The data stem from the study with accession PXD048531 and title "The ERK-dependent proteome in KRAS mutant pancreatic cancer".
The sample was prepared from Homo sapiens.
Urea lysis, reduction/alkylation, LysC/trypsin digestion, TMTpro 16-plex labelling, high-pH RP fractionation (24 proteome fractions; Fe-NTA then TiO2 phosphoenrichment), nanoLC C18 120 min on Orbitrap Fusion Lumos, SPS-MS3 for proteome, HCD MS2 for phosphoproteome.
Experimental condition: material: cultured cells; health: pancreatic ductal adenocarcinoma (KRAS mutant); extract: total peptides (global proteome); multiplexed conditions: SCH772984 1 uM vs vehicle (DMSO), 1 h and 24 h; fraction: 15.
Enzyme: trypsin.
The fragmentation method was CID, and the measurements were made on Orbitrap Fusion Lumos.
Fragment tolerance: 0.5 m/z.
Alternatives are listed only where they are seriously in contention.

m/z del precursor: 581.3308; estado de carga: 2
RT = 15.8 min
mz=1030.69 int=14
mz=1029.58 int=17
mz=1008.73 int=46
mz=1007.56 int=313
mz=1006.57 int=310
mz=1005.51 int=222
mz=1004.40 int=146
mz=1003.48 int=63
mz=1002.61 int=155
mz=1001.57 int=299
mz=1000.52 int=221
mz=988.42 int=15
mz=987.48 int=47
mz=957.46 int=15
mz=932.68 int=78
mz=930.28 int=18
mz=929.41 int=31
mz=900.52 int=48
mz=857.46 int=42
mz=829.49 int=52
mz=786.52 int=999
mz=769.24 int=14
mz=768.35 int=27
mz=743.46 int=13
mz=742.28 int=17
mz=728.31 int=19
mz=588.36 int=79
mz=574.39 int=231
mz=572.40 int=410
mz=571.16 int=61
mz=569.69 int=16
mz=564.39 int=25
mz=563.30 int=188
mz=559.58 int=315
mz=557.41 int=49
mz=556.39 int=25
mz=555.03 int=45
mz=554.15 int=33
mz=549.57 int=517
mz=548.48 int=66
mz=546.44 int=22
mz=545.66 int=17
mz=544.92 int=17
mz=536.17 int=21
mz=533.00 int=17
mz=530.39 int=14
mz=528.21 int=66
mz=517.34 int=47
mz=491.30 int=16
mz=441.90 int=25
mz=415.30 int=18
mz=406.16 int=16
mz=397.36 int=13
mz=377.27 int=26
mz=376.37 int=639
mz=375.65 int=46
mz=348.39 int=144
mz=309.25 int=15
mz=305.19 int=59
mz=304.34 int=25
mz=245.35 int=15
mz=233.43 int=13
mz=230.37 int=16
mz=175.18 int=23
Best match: [+304.2071]-APTPGTASR (prob. 0.99)
Elemental formula: C43[13C]7H85N13[15N]2O16
Calculated monoisotopic mass: 1160.6474 Da
Share of listed intensity explained: 43%
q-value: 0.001
Organism: Homo sapiens
Observed mass: 1160.647 Da
Order taken from the database: P2-T3, P4-T6
Annotated peaks:
| m/z | ion |
|---|---|
| 786.52 | y(8) |
| 376.37 | b(1) |
| 572.40 | parent-H2O++ |
| 574.39 | b(3) |
| 348.39 | a(1) |
| 588.36 | y(6) |
| 829.49 | b(6) |
| 557.41 | b(3)-NH3 |
| 900.52 | b(7) |
| 987.48 | b(8) |
| 768.35 | y(8)-H2O |
| 377.27 | b(1) 13C |
| 556.39 | b(3)-H2O |
| 175.18 | y(1) |
| 546.44 | a(3) |
| 988.42 | b(8) 13C |
| 769.24 | y(8)-H2O 13C |